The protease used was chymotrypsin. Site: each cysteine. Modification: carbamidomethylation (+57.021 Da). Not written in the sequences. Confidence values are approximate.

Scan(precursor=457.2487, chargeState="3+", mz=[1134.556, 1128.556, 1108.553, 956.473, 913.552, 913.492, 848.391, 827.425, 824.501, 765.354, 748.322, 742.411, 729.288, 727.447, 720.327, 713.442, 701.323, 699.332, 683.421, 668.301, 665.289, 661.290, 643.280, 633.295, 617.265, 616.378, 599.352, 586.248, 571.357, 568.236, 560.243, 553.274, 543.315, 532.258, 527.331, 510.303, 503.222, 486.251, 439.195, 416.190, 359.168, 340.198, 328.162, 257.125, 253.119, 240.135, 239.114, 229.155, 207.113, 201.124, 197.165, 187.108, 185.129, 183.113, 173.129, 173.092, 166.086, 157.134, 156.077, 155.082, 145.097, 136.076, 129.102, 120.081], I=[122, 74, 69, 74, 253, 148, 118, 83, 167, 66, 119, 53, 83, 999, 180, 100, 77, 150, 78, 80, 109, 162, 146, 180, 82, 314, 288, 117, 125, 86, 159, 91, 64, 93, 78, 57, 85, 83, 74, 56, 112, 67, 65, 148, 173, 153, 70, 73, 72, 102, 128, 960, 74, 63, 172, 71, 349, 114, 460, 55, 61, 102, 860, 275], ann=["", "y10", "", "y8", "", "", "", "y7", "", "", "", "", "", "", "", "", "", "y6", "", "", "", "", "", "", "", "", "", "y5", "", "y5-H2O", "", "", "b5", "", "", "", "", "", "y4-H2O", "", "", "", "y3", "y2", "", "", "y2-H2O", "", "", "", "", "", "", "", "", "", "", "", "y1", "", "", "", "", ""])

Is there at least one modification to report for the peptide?
No.

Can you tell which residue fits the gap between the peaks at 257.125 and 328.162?
A gap of 71.037 fits alanine (A), residue mass 71.037.

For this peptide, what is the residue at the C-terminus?
Histidine [H].

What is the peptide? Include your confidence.
KIATEKLEEATH
ID confidence: 0.99

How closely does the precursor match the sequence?
The error is -0.5 ppm relative to the theoretical m/z of 457.2489.

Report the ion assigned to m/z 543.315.
You are looking at b5 at m/z 543.315, which corresponds to the first 5 residues (KIATE), charge 1+.